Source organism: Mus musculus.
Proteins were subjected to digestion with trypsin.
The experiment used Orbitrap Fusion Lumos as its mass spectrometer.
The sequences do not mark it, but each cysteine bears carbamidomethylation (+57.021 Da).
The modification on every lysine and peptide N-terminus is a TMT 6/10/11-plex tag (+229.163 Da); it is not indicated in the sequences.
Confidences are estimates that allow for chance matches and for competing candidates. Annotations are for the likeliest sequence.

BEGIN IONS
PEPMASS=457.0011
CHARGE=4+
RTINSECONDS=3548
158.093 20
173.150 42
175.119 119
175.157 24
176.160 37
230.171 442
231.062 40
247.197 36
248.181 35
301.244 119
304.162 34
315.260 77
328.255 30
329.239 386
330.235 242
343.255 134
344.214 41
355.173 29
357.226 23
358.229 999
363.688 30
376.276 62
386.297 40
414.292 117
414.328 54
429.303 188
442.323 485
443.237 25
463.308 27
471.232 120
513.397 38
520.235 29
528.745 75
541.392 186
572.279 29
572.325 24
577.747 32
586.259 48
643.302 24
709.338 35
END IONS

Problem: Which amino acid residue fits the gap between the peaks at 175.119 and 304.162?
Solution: A difference of 129.043 is observed; it matches glutamate (E), residue mass 129.043.

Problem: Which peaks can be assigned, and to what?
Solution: y1 = 175.119 | y2 = 304.162 | y5^2 = 363.688 | y7^2 = 471.232 | y8^2 = 528.745 | y9^2 = 586.259 | b1 = 329.239 | b2 = 442.323 | b3 = 541.392 | y1-NH3 = 158.093 | y3-NH3 = 443.237 | y4-NH3 = 572.279 | y5-NH3 = 709.338 | y5-NH3^2 = 355.173 | y8-NH3^2 = 520.235 | y9-NH3^2 = 577.747 | a1 = 301.244 | a2 = 414.328 | a3 = 513.397 | int. DD = 231.062 | whole tag = 230.171

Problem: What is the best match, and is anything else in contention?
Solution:
  VLVLDDTNHERER - 0.99

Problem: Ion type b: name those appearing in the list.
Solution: b1, b2 and b3.